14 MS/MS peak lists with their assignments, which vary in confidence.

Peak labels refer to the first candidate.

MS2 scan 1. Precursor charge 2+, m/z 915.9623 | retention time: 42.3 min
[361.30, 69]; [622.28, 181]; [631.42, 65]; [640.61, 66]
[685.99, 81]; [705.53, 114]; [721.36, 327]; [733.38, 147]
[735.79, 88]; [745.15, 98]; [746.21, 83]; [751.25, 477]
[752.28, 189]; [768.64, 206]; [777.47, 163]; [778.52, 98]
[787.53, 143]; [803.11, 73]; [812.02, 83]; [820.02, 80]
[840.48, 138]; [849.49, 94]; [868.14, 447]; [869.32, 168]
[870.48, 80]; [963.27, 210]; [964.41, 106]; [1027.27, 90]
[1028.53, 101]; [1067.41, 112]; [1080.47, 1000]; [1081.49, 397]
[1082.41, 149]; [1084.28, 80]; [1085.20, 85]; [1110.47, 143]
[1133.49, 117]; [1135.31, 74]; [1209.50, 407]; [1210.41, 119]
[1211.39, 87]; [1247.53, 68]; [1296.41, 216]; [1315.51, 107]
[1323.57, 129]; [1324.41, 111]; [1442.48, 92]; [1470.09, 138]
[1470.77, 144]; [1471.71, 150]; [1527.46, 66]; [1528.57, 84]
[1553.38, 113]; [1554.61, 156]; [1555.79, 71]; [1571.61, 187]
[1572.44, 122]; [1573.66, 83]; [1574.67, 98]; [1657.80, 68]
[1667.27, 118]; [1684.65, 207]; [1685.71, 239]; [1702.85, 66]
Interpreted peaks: 361.30 y3 | 622.28 y5 | 721.36 b6 | 733.38 y6-H2O | 735.79 b12²⁺ | 751.25 y6 | 752.28 y6+i | 787.53 y13²⁺ | 868.14 b7 | 869.32 b7+i | 963.27 y8 | 964.41 y8+i | 1080.47 b9 | 1081.49 b9+i | 1110.47 y9 | 1209.50 b10 | 1210.41 b10+i | 1323.57 b11 | 1324.41 b11+i | 1470.77 b12 | 1471.71 b12+i | 1554.61 b13-NH3 | 1571.61 b13 | 1572.44 b13+i | 1684.65 b14 | 1685.71 b14+i
Assignment: [Carbamidomethyl]-SIYGSRFPDENFTLK, moderate, 75%; something else, very low, 25%

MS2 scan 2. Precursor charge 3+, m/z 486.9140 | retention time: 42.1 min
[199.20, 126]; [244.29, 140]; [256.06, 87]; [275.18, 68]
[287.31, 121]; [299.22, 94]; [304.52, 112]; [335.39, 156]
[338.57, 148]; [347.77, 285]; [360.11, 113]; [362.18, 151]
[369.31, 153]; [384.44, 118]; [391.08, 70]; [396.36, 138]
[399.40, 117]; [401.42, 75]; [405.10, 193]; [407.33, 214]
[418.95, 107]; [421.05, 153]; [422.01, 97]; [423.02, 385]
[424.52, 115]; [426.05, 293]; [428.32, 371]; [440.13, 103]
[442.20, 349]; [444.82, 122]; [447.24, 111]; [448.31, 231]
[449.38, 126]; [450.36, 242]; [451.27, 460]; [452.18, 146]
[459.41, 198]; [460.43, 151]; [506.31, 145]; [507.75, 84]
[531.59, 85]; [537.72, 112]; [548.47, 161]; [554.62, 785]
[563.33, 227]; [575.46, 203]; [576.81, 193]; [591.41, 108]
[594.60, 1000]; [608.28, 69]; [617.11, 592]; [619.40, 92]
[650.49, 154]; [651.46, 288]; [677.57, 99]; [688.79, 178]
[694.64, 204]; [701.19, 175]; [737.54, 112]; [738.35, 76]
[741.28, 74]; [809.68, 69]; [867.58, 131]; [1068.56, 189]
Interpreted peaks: 244.29 a2 | 369.31 y6²⁺ | 428.32 b3 | 448.31 y3 | 506.31 b8²⁺ | 563.33 y4 | 575.46 b4 | 594.60 y9²⁺ | 737.54 y6 | 809.68 b6
Assignment: [Carbamidomethyl]-TLRFFSSDIC[Carbamidomethyl]R, moderate, 70%; something else, very low, 30%

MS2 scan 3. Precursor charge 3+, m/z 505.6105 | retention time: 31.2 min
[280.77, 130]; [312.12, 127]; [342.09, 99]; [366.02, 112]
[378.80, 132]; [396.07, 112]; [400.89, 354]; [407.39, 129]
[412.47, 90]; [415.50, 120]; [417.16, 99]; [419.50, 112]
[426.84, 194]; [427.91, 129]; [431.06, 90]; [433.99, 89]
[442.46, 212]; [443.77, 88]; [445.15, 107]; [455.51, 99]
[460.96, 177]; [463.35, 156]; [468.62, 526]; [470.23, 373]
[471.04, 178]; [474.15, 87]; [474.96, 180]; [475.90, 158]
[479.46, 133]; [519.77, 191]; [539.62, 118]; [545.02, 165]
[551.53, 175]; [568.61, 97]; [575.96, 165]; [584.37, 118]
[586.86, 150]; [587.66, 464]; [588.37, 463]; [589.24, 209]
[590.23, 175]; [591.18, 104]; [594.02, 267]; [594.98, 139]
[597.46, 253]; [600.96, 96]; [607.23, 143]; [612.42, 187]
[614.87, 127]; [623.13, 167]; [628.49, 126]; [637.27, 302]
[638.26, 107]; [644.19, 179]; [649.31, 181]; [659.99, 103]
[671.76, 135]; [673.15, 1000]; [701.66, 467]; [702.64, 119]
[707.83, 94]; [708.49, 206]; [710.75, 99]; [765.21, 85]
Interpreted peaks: 470.23 y3 | 587.66 y10²⁺ | 637.27 y11²⁺ | 673.15 y12²⁺ | 701.66 y13²⁺
Assignment: IGAVSVPVHNAH[Carbamidomethyl]EK, low, 45%; IGAVSVPVHNAHE[Carbamidomethyl]K, very low, 5%; something else, low, 50%
Positional isomers that this scan does not fully resolve.

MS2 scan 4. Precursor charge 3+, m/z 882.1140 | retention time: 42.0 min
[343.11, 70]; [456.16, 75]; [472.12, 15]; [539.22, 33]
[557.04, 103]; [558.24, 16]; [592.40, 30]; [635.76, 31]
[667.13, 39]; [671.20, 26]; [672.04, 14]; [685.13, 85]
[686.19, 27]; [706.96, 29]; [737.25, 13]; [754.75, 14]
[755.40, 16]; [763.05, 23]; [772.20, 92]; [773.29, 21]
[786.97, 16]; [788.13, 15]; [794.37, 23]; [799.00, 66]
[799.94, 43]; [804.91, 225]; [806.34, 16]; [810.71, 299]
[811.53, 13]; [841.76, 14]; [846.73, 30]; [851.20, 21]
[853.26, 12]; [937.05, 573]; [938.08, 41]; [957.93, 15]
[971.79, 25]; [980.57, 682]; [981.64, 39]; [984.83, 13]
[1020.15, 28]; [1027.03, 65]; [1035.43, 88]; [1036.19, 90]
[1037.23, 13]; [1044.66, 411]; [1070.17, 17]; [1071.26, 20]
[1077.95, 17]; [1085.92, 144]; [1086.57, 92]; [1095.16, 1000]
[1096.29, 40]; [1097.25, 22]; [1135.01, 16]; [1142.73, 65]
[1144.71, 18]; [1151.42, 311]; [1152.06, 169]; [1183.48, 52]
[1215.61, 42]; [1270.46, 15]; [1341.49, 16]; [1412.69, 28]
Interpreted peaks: 343.11 b3 | 456.16 b4 | 539.22 b5-H2O | 557.04 b5 | 671.20 y6-H2O | 672.04 y6-H2O+i | 685.13 b18-H2O³⁺ | 772.20 b13²⁺ | 799.00 b14-H2O²⁺ | 810.71 y14²⁺ | 1027.03 b18-H2O²⁺ | 1035.43 y18-H2O²⁺ | 1036.19 b18²⁺ | 1044.66 y18²⁺ | 1085.92 y19-H2O²⁺ | 1095.16 y19²⁺ | 1151.42 y20²⁺
Assignment: [Carbamidomethyl]-IDGITIQARQFQDAGHFDAENIK, very low, 35%; something else, moderate, 65%

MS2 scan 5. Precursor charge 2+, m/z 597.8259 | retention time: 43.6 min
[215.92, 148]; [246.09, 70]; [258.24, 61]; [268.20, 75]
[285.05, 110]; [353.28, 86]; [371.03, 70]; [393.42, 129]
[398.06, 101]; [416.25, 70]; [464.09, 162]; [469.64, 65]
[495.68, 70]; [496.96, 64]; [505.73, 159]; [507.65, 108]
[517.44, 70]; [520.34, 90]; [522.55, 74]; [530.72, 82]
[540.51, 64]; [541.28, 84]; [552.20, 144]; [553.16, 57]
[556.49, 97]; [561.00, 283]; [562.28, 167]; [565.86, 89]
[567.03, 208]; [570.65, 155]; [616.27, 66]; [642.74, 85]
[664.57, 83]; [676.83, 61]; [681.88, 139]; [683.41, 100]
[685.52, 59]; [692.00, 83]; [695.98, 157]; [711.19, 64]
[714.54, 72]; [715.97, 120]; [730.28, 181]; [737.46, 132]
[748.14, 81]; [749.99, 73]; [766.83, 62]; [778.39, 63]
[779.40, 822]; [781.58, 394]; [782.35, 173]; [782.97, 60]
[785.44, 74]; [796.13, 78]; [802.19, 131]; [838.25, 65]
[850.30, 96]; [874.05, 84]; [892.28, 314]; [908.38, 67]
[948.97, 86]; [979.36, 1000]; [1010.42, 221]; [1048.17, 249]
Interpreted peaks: 215.92 b2 | 246.09 y2 | 398.06 b4-H2O | 464.09 y4 | 779.40 y7 | 802.19 b8 | 892.28 y8 | 979.36 y9
Assignment: [Carbamidomethyl]-SASIDSLAFVK, low, 55%; something else, low, 45%

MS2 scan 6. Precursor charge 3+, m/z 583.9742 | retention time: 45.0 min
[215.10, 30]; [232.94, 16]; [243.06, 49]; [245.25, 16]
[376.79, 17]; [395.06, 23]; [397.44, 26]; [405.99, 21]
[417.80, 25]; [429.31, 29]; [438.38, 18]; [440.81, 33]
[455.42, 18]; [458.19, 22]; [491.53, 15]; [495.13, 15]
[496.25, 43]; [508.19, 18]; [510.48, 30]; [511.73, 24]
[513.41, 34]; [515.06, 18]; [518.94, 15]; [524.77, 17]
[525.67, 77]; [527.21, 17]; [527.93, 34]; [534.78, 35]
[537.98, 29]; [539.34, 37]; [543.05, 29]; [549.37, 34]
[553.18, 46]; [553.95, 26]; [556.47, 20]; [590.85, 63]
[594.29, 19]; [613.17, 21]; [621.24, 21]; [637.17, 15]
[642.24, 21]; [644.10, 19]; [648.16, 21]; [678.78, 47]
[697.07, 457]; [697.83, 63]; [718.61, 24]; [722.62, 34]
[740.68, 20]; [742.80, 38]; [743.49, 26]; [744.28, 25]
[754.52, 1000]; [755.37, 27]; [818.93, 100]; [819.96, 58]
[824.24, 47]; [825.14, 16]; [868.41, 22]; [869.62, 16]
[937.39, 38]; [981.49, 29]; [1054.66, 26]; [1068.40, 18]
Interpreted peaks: 215.10 a2 | 243.06 b2 | 458.19 b8²⁺ | 697.07 b6 | 754.52 y12²⁺ | 818.93 y13²⁺
Assignment: LEVNLQAM[Oxidation]KAQFE[Carbamidomethyl]R, moderate, 65%; LEVNLQAM[Oxidation]K[Carbamidomethyl]AQFER, very low, 5%; something else, very low, 30%
Positional isomers that this scan does not fully resolve.

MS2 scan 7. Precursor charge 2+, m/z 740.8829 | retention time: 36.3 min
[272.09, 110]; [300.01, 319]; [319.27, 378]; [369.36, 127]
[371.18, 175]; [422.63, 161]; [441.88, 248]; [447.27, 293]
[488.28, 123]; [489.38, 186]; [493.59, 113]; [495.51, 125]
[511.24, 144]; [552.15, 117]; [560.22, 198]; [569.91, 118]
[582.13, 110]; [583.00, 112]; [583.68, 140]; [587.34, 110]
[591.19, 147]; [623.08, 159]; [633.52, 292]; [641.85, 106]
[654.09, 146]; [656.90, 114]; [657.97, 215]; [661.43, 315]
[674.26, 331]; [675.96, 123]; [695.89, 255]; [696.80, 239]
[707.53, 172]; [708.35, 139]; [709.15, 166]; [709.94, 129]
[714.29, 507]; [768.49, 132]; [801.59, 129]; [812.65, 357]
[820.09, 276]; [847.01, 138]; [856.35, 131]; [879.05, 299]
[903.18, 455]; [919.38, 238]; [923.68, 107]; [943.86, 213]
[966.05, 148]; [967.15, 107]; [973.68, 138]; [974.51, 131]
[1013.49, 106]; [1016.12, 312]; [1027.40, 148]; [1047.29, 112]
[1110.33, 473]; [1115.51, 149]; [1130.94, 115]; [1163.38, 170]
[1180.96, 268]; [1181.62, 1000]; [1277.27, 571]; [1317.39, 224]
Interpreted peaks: 272.09 a2 | 300.01 b2 | 319.27 y3 | 371.18 b3 | 441.88 b4 | 447.27 y4 | 560.22 y5 | 591.19 y11²⁺ | 661.43 y6 | 820.09 b7 | 903.18 b8-H2O | 1110.33 y10 | 1181.62 y11 | 1277.27 b11 | 1317.39 b12-NH3
Assignment: [Carbamidomethyl]-IEAAC[Carbamidomethyl]FATIKDGK, moderate, 70%; something else, very low, 30%

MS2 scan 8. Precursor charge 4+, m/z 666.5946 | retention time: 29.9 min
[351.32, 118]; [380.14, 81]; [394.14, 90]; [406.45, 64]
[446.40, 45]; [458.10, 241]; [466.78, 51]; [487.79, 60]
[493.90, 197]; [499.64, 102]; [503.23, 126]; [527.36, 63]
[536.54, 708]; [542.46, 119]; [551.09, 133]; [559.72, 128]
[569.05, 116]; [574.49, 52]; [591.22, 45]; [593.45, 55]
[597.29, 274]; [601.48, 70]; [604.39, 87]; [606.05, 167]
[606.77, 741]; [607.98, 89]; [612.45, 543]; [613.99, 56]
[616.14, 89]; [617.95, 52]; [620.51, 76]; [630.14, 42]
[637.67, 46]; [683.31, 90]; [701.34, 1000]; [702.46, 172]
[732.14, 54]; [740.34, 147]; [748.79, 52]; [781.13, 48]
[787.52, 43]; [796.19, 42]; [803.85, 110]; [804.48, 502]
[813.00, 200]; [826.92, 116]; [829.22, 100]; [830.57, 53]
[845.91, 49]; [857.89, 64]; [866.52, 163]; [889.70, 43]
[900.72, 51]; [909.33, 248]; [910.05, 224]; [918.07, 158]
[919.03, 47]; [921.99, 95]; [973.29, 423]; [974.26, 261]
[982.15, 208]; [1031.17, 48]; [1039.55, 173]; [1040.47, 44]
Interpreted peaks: 351.32 y7²⁺ | 446.40 y4 | 466.78 b8²⁺ | 503.23 y5 | 542.46 b14³⁺ | 559.72 b10²⁺ | 591.22 b5-NH3 | 604.39 y6 | 612.45 b16³⁺ | 683.31 y7-H2O | 701.34 y7 | 702.46 y7+i | 748.79 b13²⁺ | 803.85 b14-H2O²⁺ | 804.48 b7 | 813.00 b14²⁺ | 826.92 y22³⁺ | 829.22 y8 or y15-H2O²⁺ | 866.52 y16²⁺ | 918.07 b16²⁺ | 982.15 b17²⁺ | 1039.55 y10 | 1040.47 y10+i
Assignment: QGHREPVQGEIAH[Carbamidomethyl]QPLQPTGPSSR, moderate, 70%; something else, very low, 30%

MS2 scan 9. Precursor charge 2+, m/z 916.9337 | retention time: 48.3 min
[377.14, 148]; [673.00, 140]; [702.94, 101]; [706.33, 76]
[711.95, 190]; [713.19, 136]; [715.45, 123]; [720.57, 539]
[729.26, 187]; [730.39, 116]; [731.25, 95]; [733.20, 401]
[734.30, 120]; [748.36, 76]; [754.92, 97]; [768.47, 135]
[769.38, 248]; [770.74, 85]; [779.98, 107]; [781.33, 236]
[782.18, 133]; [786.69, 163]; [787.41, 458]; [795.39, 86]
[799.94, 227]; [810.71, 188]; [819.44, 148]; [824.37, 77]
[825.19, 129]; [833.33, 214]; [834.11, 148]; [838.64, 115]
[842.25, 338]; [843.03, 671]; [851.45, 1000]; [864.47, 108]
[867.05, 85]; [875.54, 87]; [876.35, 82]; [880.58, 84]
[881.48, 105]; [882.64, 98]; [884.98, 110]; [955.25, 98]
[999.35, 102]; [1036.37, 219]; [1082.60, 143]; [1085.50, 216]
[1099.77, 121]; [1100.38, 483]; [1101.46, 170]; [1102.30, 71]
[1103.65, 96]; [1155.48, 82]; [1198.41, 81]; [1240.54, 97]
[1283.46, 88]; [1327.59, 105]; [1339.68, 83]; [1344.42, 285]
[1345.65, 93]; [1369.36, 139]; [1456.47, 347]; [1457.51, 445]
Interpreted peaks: 377.14 b4 | 733.20 y6 | 734.30 y6+i | 748.36 b8 | 799.94 y15²⁺ | 851.45 b16²⁺ | 999.35 b10 | 1085.50 y9 | 1100.38 b11 | 1101.46 b11+i | 1198.41 y10 | 1344.42 b13 | 1369.36 y12 | 1456.47 y13 | 1457.51 b14
Assignment: SM[Oxidation]AASGNLGH[Carbamidomethyl]TPFLDEL, moderate, 75%; something else, very low, 25%

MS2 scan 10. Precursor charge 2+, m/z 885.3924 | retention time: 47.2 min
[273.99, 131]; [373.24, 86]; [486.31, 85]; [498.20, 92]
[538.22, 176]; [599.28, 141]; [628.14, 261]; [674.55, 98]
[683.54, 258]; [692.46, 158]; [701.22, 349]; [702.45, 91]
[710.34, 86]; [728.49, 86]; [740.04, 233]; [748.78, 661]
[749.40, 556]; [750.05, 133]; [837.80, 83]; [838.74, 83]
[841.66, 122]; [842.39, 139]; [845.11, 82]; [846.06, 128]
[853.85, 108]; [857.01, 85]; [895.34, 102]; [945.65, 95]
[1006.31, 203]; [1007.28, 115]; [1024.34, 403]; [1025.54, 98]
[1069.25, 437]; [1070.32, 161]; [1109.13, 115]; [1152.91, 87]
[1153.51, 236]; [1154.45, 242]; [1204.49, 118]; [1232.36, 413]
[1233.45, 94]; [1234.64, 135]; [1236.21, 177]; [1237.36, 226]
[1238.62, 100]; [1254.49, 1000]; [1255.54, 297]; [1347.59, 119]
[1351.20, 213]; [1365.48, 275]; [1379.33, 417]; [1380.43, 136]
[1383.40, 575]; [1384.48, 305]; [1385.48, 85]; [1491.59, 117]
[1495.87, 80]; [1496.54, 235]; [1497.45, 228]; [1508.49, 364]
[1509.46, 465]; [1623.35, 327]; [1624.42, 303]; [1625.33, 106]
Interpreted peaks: 273.99 b2 | 498.20 b4-H2O | 538.22 y4 | 599.28 b5-H2O | 628.14 y9²⁺ | 701.22 y5 | 748.78 y11²⁺ | 841.66 y12²⁺ | 895.34 y6 | 1006.31 y7-H2O | 1024.34 y7 | 1025.54 y7+i | 1069.25 b8 | 1070.32 b8+i | 1232.36 b9 | 1233.45 b9+i | 1237.36 y9-NH3 | 1254.49 y9 | 1255.54 y9+i | 1379.33 b10 | 1380.43 b10+i | 1383.40 y10 | 1384.48 y10+i | 1496.54 y11 | 1497.45 y11+i | 1508.49 b11
Assignment: SWIETEEH[Carbamidomethyl]YFEDK, moderate, 70%; something else, very low, 30%

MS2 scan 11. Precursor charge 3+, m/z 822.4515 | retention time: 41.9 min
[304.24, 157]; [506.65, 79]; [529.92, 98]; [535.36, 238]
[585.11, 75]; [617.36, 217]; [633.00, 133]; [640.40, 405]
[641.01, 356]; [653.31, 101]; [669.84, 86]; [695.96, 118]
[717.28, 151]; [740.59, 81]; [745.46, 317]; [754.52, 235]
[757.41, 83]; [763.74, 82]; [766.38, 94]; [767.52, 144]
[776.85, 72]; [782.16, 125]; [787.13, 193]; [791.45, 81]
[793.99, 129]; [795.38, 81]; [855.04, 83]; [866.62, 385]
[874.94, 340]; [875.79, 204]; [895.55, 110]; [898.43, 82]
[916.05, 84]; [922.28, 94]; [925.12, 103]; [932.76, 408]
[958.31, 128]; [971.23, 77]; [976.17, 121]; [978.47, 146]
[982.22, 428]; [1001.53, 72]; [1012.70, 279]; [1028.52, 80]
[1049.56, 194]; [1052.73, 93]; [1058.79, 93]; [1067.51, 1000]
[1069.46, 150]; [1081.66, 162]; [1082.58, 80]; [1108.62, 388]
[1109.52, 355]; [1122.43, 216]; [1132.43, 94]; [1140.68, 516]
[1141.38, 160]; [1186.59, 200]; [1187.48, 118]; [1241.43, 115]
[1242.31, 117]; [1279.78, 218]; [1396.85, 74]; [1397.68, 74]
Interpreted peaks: 304.24 y2 | 506.65 y9²⁺ | 617.36 y5 | 640.40 y12²⁺ | 695.96 y13-H2O²⁺ | 717.28 b6 | 745.46 y6 | 754.52 y14²⁺ | 874.94 y16²⁺ | 916.05 b17-H2O²⁺ | 925.12 b17²⁺ | 932.76 y17²⁺ | 982.22 y18²⁺ | 1012.70 y9 | 1067.51 y20²⁺ | 1081.66 b20²⁺ | 1140.68 y21²⁺ | 1186.59 b10 | 1187.48 b10+i | 1279.78 y12 | 1396.85 b12 | 1397.68 b12+i
Assignment: [Carbamidomethyl]-KM[Oxidation]GLVDQLVEPLGPGIKSPEER, low, 55%; K[Carbamidomethyl]M[Oxidation]GLVDQLVEPLGPGIKSPEER, very low, 30%; something else, very low, 15%
Positional isomers that this scan does not fully resolve.
Protein: Trifunctional enzyme subunit alpha, mitochondrial (Hadha, Q8BMS1)
Species: Mus musculus

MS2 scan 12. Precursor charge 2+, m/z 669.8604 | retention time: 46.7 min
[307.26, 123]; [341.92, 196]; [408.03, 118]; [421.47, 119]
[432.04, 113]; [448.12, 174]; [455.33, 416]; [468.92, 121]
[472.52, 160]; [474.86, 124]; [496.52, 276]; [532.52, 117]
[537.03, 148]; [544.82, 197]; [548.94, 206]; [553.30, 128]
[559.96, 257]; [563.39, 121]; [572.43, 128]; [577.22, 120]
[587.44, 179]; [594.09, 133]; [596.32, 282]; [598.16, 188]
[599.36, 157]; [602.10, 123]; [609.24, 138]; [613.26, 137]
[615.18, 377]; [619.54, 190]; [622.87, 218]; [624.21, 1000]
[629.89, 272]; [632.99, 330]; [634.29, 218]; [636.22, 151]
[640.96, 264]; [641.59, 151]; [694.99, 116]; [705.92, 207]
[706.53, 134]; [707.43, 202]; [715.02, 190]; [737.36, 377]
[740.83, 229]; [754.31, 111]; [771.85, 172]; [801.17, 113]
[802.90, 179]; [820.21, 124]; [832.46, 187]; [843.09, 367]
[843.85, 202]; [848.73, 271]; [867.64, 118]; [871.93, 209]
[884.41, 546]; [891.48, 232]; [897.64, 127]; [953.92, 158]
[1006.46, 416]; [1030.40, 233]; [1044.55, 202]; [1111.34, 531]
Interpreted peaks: 455.33 b4 | 624.21 y5 | 737.36 y6 | 884.41 y7 | 1111.34 y9
Assignment: [Carbamidomethyl]-AVNLFLQGYEK, moderate, 70%; something else, very low, 30%

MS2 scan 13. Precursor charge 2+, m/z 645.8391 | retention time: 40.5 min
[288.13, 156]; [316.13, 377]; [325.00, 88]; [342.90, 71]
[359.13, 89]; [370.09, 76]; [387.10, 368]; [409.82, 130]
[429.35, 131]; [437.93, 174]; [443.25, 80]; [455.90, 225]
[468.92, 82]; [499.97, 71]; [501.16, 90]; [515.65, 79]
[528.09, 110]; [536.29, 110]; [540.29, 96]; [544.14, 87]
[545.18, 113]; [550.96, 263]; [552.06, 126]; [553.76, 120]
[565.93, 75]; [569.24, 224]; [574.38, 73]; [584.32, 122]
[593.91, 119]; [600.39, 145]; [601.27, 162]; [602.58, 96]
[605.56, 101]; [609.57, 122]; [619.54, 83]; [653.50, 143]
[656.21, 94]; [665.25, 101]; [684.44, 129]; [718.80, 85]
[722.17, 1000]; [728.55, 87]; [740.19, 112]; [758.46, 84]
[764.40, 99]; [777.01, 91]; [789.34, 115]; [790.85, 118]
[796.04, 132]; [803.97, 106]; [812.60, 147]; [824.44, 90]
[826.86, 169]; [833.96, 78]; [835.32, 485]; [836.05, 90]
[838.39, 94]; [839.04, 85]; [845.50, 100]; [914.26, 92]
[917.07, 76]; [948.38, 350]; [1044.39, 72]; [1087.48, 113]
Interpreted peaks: nothing assigned
Assignment: unidentified

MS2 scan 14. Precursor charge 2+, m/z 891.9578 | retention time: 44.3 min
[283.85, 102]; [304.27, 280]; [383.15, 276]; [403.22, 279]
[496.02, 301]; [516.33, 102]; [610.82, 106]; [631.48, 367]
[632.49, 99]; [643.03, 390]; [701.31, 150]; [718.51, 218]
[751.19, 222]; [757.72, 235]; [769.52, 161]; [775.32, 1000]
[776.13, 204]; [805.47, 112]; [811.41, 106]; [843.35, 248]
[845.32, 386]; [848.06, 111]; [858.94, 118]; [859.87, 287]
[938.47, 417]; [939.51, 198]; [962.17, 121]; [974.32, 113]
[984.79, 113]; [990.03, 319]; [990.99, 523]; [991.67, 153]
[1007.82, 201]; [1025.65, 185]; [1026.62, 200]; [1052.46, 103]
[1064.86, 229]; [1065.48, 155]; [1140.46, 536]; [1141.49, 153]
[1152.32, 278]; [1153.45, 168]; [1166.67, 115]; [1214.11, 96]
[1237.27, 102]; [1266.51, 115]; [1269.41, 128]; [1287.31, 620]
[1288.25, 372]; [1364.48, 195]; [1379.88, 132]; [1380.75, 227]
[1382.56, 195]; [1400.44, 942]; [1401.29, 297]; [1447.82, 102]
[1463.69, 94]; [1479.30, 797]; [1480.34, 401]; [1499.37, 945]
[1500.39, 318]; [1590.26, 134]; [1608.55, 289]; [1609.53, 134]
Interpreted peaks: 283.85 b2 | 383.15 b3 | 403.22 y3 | 496.02 b4 | 516.33 y4 | 631.48 y5 | 632.49 y5+i | 643.03 b5 | 701.31 y6-NH3 or y12²⁺ | 775.32 y7 | 776.13 y7+i | 845.32 b7 | 938.47 y8 | 939.51 y8+i | 1065.48 b9 | 1140.46 y10 | 1141.49 y10+i | 1152.32 b10 | 1153.45 b10+i | 1269.41 y11-H2O | 1287.31 y11 | 1288.25 y11+i | 1382.56 y12-H2O | 1400.44 y12 | 1401.29 y12+i | 1499.37 y13 | 1500.39 y13+i | 1608.55 b14 | 1609.53 b14+i
Assignment: [Carbamidomethyl]-IIVIM[Oxidation]DSYGSDLVER, moderate, 75%; something else, very low, 25%

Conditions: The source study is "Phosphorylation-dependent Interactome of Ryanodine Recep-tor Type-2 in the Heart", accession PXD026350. The material is from Mus musculus. enzyme=trypsin. MS2 spectra: CID, acquired on LTQ Orbitrap Discovery. MS2 resolution: low (0.5 m/z tolerance).